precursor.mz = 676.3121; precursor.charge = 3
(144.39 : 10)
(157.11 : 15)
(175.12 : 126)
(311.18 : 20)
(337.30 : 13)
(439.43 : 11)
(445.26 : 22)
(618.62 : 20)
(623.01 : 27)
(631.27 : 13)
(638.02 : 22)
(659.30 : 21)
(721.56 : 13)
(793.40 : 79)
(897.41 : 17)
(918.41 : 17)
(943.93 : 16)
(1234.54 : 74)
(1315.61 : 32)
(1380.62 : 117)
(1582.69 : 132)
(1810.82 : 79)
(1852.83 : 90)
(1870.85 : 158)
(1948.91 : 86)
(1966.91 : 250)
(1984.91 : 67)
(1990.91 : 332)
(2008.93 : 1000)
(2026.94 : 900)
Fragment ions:
157.11: y1-H2O
175.12: y1
311.18: b3
445.26: y3
793.40: b8
918.41: b17-NH3(2+)
1234.54: y10
1380.62: b13
1582.69: b15
1852.83: b17
2026.94: precursor
Sequences that fit:
1. GPRPGRGDTEQNDSDNRR, probable, 90%
Modified residues: none
Molecular formula: C77H127N33O32
Protein: G3BP stress granule assembly factor 2 (G3bp2, A0ABK0L449)
Residues: 323-340
Organism: Rattus norvegicus
Order not shown by the fragments: G1-R3, P4-D8, T9-D13, S14-D15, N16-R17

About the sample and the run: Species sampled: Rattus norvegicus. For digestion, trypsin was used. The measurements were made on Q Exactive.